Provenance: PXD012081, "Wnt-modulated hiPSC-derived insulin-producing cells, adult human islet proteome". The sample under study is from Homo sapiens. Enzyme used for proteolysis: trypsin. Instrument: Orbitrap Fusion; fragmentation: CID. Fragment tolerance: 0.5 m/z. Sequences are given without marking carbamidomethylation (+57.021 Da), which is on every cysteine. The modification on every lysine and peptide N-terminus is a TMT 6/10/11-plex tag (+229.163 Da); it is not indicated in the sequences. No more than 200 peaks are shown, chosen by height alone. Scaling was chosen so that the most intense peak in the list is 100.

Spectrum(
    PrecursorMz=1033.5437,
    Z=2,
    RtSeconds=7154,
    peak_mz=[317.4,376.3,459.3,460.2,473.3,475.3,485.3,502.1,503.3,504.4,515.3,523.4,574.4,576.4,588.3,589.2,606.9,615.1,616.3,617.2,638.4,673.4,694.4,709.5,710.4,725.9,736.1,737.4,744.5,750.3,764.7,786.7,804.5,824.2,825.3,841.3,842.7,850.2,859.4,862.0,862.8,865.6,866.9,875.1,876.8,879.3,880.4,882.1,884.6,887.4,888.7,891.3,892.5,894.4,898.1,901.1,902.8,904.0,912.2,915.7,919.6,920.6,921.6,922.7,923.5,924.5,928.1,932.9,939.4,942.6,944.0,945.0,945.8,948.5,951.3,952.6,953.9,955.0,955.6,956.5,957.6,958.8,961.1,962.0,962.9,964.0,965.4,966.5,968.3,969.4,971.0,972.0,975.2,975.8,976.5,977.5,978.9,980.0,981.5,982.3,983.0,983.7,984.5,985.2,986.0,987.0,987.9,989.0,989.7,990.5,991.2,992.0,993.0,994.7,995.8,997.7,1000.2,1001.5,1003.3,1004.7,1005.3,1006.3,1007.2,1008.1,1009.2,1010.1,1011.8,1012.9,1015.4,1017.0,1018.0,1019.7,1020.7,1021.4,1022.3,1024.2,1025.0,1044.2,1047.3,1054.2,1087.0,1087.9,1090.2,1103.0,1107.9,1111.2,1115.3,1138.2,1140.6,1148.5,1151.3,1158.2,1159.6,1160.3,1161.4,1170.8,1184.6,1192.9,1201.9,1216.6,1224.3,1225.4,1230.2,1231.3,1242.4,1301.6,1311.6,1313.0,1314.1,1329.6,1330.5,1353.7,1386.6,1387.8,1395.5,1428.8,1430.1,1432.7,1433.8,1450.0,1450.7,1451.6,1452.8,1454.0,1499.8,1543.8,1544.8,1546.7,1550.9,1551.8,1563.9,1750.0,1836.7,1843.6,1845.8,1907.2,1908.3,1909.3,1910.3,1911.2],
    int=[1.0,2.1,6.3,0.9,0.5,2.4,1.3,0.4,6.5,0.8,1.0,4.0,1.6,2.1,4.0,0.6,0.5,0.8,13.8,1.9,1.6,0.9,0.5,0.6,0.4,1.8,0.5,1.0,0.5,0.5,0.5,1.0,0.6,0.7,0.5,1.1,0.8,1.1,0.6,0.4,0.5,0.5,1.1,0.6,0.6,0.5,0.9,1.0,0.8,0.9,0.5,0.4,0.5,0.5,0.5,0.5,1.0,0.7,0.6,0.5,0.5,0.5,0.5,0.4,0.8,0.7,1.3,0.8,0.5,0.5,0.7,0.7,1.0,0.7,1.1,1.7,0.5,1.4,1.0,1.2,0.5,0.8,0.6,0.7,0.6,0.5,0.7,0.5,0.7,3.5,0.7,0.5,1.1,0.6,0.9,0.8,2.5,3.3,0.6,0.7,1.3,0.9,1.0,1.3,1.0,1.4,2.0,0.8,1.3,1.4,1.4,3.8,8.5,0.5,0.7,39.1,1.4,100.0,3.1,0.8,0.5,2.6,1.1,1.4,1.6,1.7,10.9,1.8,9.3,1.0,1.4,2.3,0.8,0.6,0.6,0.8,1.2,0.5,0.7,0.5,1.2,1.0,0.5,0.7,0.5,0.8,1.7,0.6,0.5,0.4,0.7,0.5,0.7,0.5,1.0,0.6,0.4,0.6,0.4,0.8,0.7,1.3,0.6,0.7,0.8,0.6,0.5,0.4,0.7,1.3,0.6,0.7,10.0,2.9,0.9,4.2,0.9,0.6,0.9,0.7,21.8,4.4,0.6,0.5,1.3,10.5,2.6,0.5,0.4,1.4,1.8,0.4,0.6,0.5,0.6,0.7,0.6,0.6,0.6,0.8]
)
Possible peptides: {"SWLPQNCTLVDM(ox)K": "99%"}
Mods: oxidation on M12
Elemental formula: C85[13C]8H150N20[15N]2O26S2
Calculated mass: 2065.0742 Da
Matched intensity: 18%
Bond coverage: 5 of 12
Protein's organism: Homo sapiens
Order not fixed by the main ion series: S1-W2, P4-V10
Labelled peaks:
* 376.3 = y1
* 475.3 = a2
* 503.3 = b2
* 504.4 = b2 isotope
* 523.4 = y2
* 588.3 = a3
* 616.3 = b3
* 617.2 = b3 isotope
* 1428.8 = b10
* 1450.7 = y10
* 1451.6 = y10 isotope
* 1543.8 = b11
* 1544.8 = b11 isotope